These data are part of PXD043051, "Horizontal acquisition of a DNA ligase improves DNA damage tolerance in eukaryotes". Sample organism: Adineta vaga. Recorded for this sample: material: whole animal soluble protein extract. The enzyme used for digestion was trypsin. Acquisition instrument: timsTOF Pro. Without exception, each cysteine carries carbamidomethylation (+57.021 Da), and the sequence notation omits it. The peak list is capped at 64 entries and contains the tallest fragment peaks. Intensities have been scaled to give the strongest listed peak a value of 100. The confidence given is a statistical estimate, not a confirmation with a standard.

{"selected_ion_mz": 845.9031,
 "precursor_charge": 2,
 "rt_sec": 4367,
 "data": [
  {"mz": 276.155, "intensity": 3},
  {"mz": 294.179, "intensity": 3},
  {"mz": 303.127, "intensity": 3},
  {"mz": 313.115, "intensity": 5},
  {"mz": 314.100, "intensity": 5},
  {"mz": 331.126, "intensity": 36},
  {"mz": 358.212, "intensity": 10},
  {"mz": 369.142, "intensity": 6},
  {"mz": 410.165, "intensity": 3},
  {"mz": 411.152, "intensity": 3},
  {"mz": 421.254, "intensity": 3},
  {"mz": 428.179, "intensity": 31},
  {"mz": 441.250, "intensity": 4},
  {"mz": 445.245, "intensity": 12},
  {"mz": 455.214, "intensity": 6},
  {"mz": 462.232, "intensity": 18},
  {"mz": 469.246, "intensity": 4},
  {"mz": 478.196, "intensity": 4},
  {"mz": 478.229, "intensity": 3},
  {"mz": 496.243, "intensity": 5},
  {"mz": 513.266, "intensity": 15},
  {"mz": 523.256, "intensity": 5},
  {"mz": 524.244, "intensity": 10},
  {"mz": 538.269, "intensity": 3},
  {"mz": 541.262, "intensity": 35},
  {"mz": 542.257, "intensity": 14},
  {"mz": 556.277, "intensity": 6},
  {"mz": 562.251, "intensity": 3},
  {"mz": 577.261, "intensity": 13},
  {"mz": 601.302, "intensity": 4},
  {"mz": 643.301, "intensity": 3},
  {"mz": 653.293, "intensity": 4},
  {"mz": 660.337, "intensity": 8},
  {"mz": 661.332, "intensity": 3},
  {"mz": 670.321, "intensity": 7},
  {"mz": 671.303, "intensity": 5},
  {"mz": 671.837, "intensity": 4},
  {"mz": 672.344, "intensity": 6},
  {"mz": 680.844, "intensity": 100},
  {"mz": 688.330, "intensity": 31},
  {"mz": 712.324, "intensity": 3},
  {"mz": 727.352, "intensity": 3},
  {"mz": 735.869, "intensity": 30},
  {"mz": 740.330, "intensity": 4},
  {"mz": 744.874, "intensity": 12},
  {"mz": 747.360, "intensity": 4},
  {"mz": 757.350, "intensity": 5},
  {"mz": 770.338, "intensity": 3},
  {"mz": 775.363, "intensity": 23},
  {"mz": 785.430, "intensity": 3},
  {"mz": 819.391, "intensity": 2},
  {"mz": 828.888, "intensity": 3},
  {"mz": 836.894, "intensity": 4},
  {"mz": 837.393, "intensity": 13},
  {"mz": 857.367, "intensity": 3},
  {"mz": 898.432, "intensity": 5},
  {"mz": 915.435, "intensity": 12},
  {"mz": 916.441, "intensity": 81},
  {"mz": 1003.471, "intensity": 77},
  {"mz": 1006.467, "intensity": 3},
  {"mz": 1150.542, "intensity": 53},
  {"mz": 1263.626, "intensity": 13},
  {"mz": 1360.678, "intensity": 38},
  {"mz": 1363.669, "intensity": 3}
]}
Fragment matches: 276.16 [y2]; 303.13 [a3]; 313.12 [b3-18]; 314.10 [b3-17]; 331.13 [b3]; 358.21 [internal PLF]; 410.17 [b4-18]; 411.15 [b4-17]; 428.18 [b4]; 445.25 [internal PLFS]; 455.21 [internal PELD]; 462.23 [y3]; 513.27 [a5]; 523.26 [b5-18]; 541.26 [b5]; 577.26 [y4]; 660.34 [a6]; 670.32 [b6-18]; 671.30 [b6-17]; 671.84 [y11-18^2]; 672.34 [y11-18^2 M+1]; 680.84 [y11^2]; 688.33 [b6]; 735.87 [y12-18^2]; 744.87 [y12^2]; 757.35 [b7-18]; 770.34 [internal PELDWE]; 775.36 [b7]; 819.39 [y6]; 836.89 [p-18^2]; 837.39 [p-17^2]; 898.43 [y7-18]; 916.44 [y7]; 1003.47 [y8]; 1150.54 [y9]; 1263.63 [y10]; 1360.68 [y11]
Sequence: SDQPLFSPELDWEK
Certainty: confident, 99%
Runners-up: none
Mods: none
Explained intensity: 86%
Bonds covered: 10 of 13
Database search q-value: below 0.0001